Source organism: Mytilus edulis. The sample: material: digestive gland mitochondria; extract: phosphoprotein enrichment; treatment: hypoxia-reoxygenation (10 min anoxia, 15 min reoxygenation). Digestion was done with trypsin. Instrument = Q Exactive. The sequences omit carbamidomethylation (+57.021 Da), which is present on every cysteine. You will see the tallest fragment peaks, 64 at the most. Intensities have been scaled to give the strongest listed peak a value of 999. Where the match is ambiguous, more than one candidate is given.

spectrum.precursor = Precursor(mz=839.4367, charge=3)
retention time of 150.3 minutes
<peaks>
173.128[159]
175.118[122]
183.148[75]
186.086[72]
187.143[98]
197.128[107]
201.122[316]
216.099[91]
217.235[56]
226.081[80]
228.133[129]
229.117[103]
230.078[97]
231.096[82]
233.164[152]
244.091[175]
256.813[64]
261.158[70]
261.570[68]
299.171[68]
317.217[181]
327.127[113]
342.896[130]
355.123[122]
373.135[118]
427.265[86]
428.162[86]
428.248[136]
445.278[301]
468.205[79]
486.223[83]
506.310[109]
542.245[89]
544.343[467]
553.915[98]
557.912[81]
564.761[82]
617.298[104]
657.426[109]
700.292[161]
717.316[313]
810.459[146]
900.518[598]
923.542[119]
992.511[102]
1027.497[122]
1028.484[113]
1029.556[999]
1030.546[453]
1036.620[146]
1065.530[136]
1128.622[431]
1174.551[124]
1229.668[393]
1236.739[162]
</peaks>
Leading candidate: WTTDNVLNTEITVEDQIVQGLK [fairly high, 90%]
Chemical formula: C110H178N28O39 | Precursor mass error: +3.0 ppm | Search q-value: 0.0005 | Protein match: VDAC2 (MEDL_32492, A0A8S3SPQ5) | Measured neutral mass: 2515.288 Da | Stretches of unproven order: W1-V6, L7-E10, D15-Q16, G20-K22
Peak annotations: y3 317.217; y4 445.278; y5 544.343; y6 657.426; y8 900.518; y9 1029.556; y10 1128.622; y11 1229.668; b6 717.316; b10 1174.551; y4-H2O 427.265; y4-NH3 428.248; b6-NH3 700.292; b9-H2O 1027.497; int. TV-CO 173.128; int. QG 186.086; int. TV 201.122; int. NT 216.099; int. LN 228.133; int. VE 229.117; int. DN 230.078; int. TE 231.096; int. DQ 244.091; int. QGL 299.171; int. EDQ-H2O 355.123; int. EDQ 373.135